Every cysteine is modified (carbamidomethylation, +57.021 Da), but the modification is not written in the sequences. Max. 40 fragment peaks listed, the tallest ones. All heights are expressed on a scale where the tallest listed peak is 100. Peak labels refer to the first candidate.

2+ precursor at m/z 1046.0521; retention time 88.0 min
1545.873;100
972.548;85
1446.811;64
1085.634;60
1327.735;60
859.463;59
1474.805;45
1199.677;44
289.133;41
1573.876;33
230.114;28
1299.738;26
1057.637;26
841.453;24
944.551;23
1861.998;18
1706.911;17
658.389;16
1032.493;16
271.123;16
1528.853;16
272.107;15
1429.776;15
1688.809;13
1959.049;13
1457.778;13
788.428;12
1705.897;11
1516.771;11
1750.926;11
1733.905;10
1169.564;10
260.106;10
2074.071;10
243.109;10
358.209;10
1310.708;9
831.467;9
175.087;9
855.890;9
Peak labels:
ion	m/z
a15	1545.873
b10	972.548
a14	1446.811
b11	1085.634
b13	1327.735
b9	859.463
b14	1474.805
b12	1199.677
int CK	289.133
b15	1573.876
y2	230.114
a13	1299.738
a11	1057.637
b9-H2O	841.453
a10	944.551
b17	1861.998
b18	1959.049
b14-NH3	1457.778
b8	788.428
b16	1733.905
int VC	260.106
int NQ	243.109
y3	358.209
b13-NH3	1310.708
a9	831.467
Likeliest peptide: RGISATTTALLNQFVCKPN - almost certain
PTMs: only the fixed ones; Molecular formula: C90H151N27O28S; Theoretical neutral mass: 2090.0943 Da; Intensity explained: 81%; Bond coverage: 11 of 18; Precursor neutral mass: 2090.090 Da

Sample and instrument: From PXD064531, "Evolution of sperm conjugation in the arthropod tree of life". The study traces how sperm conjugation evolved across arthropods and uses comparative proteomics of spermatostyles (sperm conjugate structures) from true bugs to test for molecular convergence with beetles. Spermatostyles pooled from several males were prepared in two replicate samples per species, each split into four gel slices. The sample: organism: Cuerna striata; material: spermatostyles (pooled from several males); extract: SDS-PAGE gel slice, in-gel tryptic digest; fraction: gel slice 3. Proteolysis: trypsin. Data were collected on Orbitrap Fusion Lumos.